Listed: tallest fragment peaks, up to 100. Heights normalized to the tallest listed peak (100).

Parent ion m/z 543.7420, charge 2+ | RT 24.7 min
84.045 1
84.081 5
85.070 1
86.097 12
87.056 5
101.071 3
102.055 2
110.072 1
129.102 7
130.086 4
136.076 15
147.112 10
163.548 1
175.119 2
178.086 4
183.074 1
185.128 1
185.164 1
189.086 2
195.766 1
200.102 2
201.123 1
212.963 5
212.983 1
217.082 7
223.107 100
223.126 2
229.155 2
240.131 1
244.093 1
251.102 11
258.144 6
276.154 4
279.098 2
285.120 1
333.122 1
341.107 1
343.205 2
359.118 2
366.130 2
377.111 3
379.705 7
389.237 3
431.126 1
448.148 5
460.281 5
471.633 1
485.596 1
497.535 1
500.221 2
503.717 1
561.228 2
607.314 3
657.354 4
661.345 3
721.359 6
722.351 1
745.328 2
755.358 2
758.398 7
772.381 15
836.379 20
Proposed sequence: SYDNM[Oxidation]ALEK
Assignment confidence: firm
PTMs: oxidation on M5; Precursor mass error: -0.4 ppm; Bonds covered: 8 of 8; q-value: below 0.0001; From protein: Sodium-coupled monocarboxylate transporter 2 (SLC5A12, A7MBD8); Protein's organism: Bos taurus; Measured neutral mass: 1085.469 Da; Residues whose order the peaks leave open: none
Labelled peaks:
84.045	imm. E-H2O
84.081	imm. K-NH3
86.097	imm. L/I
87.056	imm. N
102.055	imm. E
129.102	y1-H2O
130.086	y1-NH3
136.076	imm. Y
147.112	y1
185.128	internal AL
223.107	a2
251.102	b2
258.144	y2-H2O
276.154	y2
279.098	internal YD
333.122	internal NM[Oxidation]A
366.130	b3
377.111	internal DNM[Oxidation]
389.237	y3
448.148	internal DNM[Oxidation]A
460.281	y4
500.221	y8^2
607.314	y5
657.354	y6-CH4SO
721.359	y6
772.381	y7-CH4SO
836.379	y7

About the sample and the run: The sample comes from Bos taurus. Experimental condition: strain: German Holstein; material: kidney cortex and medulla; medium: total mixed ration, 15% crude protein. The peptides result from digestion with trypsin. Which instrument? Q Exactive HF.